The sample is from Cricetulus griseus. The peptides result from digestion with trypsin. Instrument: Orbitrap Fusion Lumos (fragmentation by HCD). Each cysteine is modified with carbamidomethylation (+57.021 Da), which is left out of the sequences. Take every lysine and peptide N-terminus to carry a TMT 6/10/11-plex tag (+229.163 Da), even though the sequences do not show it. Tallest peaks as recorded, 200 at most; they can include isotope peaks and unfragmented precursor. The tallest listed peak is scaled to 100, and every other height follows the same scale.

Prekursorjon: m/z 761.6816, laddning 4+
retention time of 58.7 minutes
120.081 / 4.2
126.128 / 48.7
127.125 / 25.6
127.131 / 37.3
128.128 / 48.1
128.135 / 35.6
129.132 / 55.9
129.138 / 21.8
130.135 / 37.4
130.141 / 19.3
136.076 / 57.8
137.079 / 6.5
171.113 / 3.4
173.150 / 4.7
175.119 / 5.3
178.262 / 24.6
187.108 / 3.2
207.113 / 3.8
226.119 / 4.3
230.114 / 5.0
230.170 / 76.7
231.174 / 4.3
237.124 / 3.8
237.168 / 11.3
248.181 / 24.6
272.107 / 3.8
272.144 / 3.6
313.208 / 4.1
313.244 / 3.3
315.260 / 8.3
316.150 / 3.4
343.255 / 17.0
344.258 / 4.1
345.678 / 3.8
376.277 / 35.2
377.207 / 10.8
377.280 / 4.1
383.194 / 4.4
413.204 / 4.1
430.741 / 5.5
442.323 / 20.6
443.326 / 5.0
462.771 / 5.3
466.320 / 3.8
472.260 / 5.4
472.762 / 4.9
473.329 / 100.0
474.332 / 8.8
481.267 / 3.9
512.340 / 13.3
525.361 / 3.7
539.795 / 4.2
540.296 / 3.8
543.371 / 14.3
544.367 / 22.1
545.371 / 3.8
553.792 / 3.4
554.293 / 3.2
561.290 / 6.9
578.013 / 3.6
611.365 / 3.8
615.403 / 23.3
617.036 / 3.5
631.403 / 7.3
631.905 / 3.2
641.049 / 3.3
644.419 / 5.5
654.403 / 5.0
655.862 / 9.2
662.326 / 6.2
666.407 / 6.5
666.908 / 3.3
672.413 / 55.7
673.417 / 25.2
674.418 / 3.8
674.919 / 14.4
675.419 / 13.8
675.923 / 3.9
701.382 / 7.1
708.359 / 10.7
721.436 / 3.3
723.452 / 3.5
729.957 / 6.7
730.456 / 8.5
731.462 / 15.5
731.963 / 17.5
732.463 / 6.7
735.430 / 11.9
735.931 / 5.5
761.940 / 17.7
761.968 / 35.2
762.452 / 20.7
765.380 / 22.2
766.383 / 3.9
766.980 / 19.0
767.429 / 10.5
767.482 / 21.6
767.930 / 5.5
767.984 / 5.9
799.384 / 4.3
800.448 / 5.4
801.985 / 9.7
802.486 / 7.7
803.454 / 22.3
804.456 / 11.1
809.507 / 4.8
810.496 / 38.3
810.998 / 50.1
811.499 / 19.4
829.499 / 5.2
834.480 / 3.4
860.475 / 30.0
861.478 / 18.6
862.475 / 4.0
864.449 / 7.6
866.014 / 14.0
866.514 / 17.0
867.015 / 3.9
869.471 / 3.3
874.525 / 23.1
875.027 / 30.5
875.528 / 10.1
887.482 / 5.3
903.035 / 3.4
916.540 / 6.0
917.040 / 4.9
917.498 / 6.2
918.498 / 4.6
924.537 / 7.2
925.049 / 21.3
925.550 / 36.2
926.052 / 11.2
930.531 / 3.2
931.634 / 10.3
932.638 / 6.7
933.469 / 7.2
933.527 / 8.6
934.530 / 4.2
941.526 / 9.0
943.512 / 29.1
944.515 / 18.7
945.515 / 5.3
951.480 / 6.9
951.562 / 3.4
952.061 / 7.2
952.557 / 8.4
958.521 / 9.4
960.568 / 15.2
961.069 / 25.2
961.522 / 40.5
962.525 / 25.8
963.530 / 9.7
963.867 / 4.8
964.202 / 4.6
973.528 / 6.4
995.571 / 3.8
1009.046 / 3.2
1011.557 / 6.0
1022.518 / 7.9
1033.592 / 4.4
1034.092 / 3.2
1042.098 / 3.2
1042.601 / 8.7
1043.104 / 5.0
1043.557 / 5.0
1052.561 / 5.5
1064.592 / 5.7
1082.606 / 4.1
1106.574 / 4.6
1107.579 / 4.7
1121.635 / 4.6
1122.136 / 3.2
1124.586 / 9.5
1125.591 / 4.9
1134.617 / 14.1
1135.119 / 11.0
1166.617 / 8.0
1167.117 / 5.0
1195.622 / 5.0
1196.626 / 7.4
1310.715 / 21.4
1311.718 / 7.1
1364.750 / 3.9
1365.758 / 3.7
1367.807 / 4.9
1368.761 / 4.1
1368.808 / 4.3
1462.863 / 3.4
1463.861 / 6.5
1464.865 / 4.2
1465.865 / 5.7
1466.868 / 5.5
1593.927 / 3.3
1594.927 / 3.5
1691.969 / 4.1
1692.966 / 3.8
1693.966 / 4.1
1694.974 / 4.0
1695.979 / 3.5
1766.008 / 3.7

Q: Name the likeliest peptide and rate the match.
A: {"LVTEMGTYATQSALSSSRPTKK": 0.99}

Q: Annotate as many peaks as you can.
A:
reporter: 126.128
reporter: 127.125
reporter: 127.131
reporter: 128.128
reporter: 128.135
reporter: 129.132
reporter: 129.138
reporter: 130.135
reporter: 130.141
imm Y: 136.076
imm Y isotope: 137.079
TQ internal: 230.114
intact tag: 230.170
intact tag isotope: 231.174
a1: 315.260
b1: 343.255
b1 isotope: 344.258
y1: 376.277
y1 isotope: 377.280
b2: 442.323
b2 isotope: 443.326
y4++: 466.320
b3-H2O: 525.361
b3: 543.371
y5++: 544.367
y13+++: 617.036
y7++: 631.403
y7++ isotope: 631.905
a4: 644.419
b4-H2O: 654.403
y8-NH3++: 666.407
y8-NH3++ isotope: 666.908
b4: 672.413
b4 isotope: 673.417
b4 2nd isotope: 674.418
y8++: 674.919
y8++ isotope: 675.419
y8++ 2nd isotope: 675.923
y9++: 731.462
y9++ isotope: 731.963
y9++ 2nd isotope: 732.463
y10++: 766.980
y10++ isotope: 767.482
y10++ 2nd isotope: 767.984
y11-NH3++: 801.985
y11-NH3++ isotope: 802.486
b5: 803.454
b5 isotope: 804.456
y11++: 810.496
y11++ isotope: 810.998
y11++ 2nd isotope: 811.499
b6: 860.475
b6 isotope: 861.478
b6 2nd isotope: 862.475
y12-NH3++: 866.014
y12-NH3++ isotope: 866.514
y12-NH3++ 2nd isotope: 867.015
y12++: 874.525
y12++ isotope: 875.027
y12++ 2nd isotope: 875.528
y13-NH3++: 916.540
y13-NH3++ isotope: 917.040
y13++: 925.049
y13++ isotope: 925.550
y13++ 2nd isotope: 926.052
y4: 931.634
y4 isotope: 932.638
a7: 933.527
a7 isotope: 934.530
b7-H2O: 943.512
b7-H2O isotope: 944.515
b7-H2O 2nd isotope: 945.515
y14-H2O++: 951.562
y14-NH3++: 952.061
y14-NH3++ isotope: 952.557
y14++: 960.568
y14++ isotope: 961.069
b7: 961.522
b7 isotope: 962.525
b7 2nd isotope: 963.530
y15-NH3++: 1033.592
y15-NH3++ isotope: 1034.092
y15++: 1042.098
b8-H2O: 1106.574
b8-H2O isotope: 1107.579
b8: 1124.586
b8 isotope: 1125.591
b9: 1195.622
b9 isotope: 1196.626

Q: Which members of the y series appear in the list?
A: y1, y4, y5, y7, y8, y9, y10, y11, y12, y13, y14 and y15.